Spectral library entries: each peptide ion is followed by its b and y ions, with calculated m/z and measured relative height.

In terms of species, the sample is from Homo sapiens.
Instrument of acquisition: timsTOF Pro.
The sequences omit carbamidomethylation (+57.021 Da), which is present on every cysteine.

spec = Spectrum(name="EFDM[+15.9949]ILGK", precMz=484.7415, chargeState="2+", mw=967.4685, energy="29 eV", peakList=[
    (204.134, 100, "y2"),
    (317.218, 71, "y3"),
    (430.302, 93, "y4"),
    (577.338, 45, "y5"),
    (692.365, 54, "y6")
])

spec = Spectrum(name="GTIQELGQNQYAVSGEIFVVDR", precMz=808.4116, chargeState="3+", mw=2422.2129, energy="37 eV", peakList=[
    (290.146, 62, "y2"),
    (389.214, 80, "y3"),
    (400.219, 47, "b4"),
    (488.283, 87, "y4"),
    (529.262, 29, "b5"),
    (635.351, 56, "y5"),
    (642.346, 38, "b6"),
    (699.367, 16, "b7"),
    (748.435, 100, "y6"),
    (798.904, 59, "y14++"),
    (827.426, 23, "b8"),
    (877.478, 57, "y7"),
    (934.499, 50, "y8"),
    (941.469, 29, "b9"),
    (1021.531, 57, "y9"),
    (1069.527, 50, "b10"),
    (1120.600, 43, "y10"),
    (1191.637, 9, "y11"),
    (1303.628, 9, "b12"),
    (1354.700, 51, "y12")
])

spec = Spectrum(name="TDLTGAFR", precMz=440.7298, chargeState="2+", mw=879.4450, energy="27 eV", peakList=[
    (217.082, 8, "b2"),
    (322.187, 10, "y2"),
    (330.166, 11, "b3"),
    (393.224, 14, "y3"),
    (431.214, 3, "b4"),
    (450.246, 40, "y4"),
    (488.235, 5, "b5"),
    (551.294, 100, "y5"),
    (664.378, 45, "y6"),
    (779.405, 33, "y7")
])

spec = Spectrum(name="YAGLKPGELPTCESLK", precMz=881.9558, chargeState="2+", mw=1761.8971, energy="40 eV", peakList=[
    (235.108, 10, "b2"),
    (260.197, 49, "y2"),
    (292.129, 100, "b3"),
    (405.213, 50, "b4"),
    (533.308, 56, "b5"),
    (630.361, 44, "b6"),
    (636.302, 38, "y5"),
    (816.425, 10, "b8"),
    (834.403, 34, "y7"),
    (929.509, 50, "b9"),
    (947.487, 34, "y8"),
    (1076.529, 37, "y9"),
    (1127.609, 55, "b11"),
    (1230.604, 64, "y11"),
    (1358.698, 29, "y12")
])

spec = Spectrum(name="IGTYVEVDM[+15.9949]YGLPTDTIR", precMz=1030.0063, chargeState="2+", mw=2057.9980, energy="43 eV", peakList=[
    (288.203, 36, "y2"),
    (435.224, 47, "b4"),
    (504.278, 44, "y4"),
    (534.292, 22, "b5"),
    (605.325, 43, "y5"),
    (663.335, 47, "b6"),
    (702.378, 100, "y6"),
    (762.403, 18, "b7"),
    (815.462, 13, "y7"),
    (872.484, 16, "y8"),
    (877.430, 44, "b8"),
    (1024.466, 32, "b9"),
    (1035.547, 7, "y9"),
    (1187.529, 46, "b10"),
    (1244.550, 19, "b11"),
    (1297.609, 14, "y11"),
    (1396.678, 22, "y12"),
    (1525.720, 34, "y13")
])

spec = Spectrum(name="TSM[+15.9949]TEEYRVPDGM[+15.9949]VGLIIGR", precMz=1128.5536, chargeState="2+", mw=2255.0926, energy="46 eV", peakList=[
    (232.140, 99, "y2"),
    (566.213, 66, "b5"),
    (628.414, 34, "y6"),
    (858.319, 51, "b7"),
    (931.539, 79, "y9"),
    (1014.420, 46, "b8"),
    (1046.566, 73, "y10"),
    (1143.619, 100, "y11"),
    (1325.568, 12, "b11")
])

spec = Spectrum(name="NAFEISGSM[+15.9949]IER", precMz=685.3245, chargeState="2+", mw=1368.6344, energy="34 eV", peakList=[
    (304.162, 15, "y2"),
    (333.156, 27, "b3"),
    (417.246, 37, "y3"),
    (462.198, 95, "b4"),
    (564.281, 17, "y4"),
    (575.282, 28, "b5"),
    (651.313, 25, "y5"),
    (662.314, 27, "b6"),
    (708.334, 57, "y6"),
    (795.367, 100, "y7"),
    (908.451, 84, "y8"),
    (1037.493, 38, "y9"),
    (1184.562, 6, "y10"),
    (1255.599, 21, "y11")
])